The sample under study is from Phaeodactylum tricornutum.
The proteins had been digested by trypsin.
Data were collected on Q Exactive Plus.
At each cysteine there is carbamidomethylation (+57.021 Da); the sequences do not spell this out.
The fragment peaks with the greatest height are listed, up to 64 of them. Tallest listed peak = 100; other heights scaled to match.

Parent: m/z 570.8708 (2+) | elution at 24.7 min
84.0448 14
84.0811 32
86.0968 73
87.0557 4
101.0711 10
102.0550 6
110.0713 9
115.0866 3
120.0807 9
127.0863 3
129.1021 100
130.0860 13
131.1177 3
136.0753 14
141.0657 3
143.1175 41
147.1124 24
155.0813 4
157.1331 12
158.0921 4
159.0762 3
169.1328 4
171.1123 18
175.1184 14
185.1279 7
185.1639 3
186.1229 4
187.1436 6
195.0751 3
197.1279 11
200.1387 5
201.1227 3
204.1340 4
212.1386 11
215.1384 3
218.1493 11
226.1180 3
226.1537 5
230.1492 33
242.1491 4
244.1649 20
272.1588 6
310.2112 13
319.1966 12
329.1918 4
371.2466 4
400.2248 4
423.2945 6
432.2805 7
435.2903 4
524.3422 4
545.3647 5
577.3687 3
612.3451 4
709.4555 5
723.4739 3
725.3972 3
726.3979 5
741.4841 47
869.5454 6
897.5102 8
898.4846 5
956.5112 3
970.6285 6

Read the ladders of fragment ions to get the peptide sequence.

With a charge of 2+, the precursor at m/z 570.8708 amounts to 1139.727 Da as a neutral molecule.

Start at 19.018 (water plus a proton) and follow the y series from the C-terminus:
y1 147.1124: +128.0946 = K
y2 218.1493: +71.0369 = A
y3 319.1966: +101.0473 = T
y4 432.2805: +113.0839 = L/I
y5 545.3647: +113.0842 = L/I
y7 741.4841: +196.1194 = maybe P + V; order not shown
y9 970.6285: +229.1444 = maybe K + T; order not shown
Intact peptide (MH+) less the final y ion: 170.11 = maybe A + V, or G + L/I; order not shown

b series (read from the N-terminus; start 1.007, a proton):
b2 171.1123: +170.1050 = maybe A + V, or G + L/I; order not shown
b3 272.1588: +101.0465 = T
b? 709.4555: +437.2967 = a stretch of undetermined residues

Between the cleavages of b 272.1588 and y 741.4841, by the precursor mass: 128.10 = K

From these steps alone: [170.1050 Da]TK[196.1194 Da]LLTAK. Any L could be I.

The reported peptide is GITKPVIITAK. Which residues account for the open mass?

170.1050: GI, 170.106 by calculation
196.1194: PV, 196.121 by calculation
Whole peptide: calculated 1139.728 Da, measured 1139.727.

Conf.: near certain, 99%
Ions assigned: {"y1": 147.11, "y2": 218.15, "y3": 319.20, "y4": 432.28, "y5": 545.36, "y7": 741.48, "y7^2+": 371.25, "y8^2+": 435.29, "y9": 970.63, "b2": 171.11, "b3": 272.16, "b7": 709.46, "y1-H2O": 129.10, "y1-NH3": 130.09, "y2-H2O": 200.14, "y2-NH3": 201.12, "y7-H2O": 723.47, "a2": 143.12, "a3": 244.16, "int. PV-CO": 169.13, "int. IT-CO": 187.14, "int. PV": 197.13, "int. TK-H2O": 212.14, "int. IT": 215.14, "int. KP": 226.15, "int. TK": 230.15, "int. PVI": 310.21, "int. PVII": 423.29, "int. PVIIT": 524.34, "immonium K-NH3": 84.08, "immonium L/I": 86.10}